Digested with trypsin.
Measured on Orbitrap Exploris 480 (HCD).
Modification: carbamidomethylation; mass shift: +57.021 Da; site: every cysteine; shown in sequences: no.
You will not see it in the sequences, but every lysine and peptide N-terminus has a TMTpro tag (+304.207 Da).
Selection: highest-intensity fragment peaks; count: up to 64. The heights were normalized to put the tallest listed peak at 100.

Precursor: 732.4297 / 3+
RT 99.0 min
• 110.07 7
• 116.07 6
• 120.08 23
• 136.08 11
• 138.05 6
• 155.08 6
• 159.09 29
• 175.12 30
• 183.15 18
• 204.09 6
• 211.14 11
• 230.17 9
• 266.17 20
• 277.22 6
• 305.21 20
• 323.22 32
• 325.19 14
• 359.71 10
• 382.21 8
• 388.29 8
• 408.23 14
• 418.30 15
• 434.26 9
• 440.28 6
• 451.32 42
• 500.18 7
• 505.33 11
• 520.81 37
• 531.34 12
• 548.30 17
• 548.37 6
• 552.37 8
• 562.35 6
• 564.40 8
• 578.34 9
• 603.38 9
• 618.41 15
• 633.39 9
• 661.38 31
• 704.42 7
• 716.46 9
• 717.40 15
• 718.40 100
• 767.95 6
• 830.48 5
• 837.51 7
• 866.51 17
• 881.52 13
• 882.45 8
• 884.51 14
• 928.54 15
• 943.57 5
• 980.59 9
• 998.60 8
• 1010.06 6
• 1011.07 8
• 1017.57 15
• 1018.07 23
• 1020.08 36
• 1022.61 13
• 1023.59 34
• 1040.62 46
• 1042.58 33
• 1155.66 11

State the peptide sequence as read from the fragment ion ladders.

In neutral form, the 3+ precursor at m/z 732.4297 has a mass of 2194.267 Da.

y series, C-terminal residue first, counted from water plus a proton (19.018):
y1 175.12: +156.10 = R
y(n) 531.34: +356.22 = a gap of unknown composition
y(n) 717.40: +186.06 = a gap that could be W, or A + D, or E + G
y(n) 830.48: +113.08 = L/I
y(n) 943.57: +113.09 = L/I
y(n) 1040.62: +97.05 = P
Last y ion to MH+: 1154.65 = a gap of unknown composition

b series read N-terminus first; origin at a proton (1.007):
b1 434.26: +433.25 = E with the terminal +304.21
b(n) 548.30: +114.04 = perhaps N, or G + G
b(n) 661.38: +113.08 = L/I
b(n) 718.40: +57.02 = G
b(n) 928.54: +210.14 = a gap that could be L/I + P
b(n) 1042.58: +114.04 = N
b(n) 1155.66: +113.08 = L/I

Putting the steps together: E[114.04 Da]LG[210.14 Da]NLPLL[186.06 Da][356.22 Da]R. This is not a full sequence. I and L are not distinguished.

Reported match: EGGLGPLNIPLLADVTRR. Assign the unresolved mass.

Gap 114.04 -> GG (114.043)
Gap 210.14 -> PL (210.137)
Gap 186.06 -> AD (186.064)
Gap 356.22 -> VTR (356.217)
Peptide mass: 2194.276 Da (calculated).

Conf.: high, 99%
Peak labels: [(155.08, "GP internal"), (175.12, "y1"), (183.15, "PL-CO internal"), (211.14, "PL internal"), (266.17, "y4++"), (305.21, "tag ion"), (325.19, "PLN internal"), (382.21, "GPLN internal"), (434.26, "b1"), (520.81, "y9++"), (531.34, "y4"), (548.30, "b3"), (633.39, "a4"), (661.38, "b4"), (717.40, "y6"), (718.40, "b5"), (767.95, "y14++"), (830.48, "y7"), (881.52, "y17++"), (928.54, "b7"), (943.57, "y8"), (1022.61, "y9-H2O"), (1023.59, "y9-NH3"), (1040.62, "y9"), (1042.58, "b8"), (1155.66, "b9")]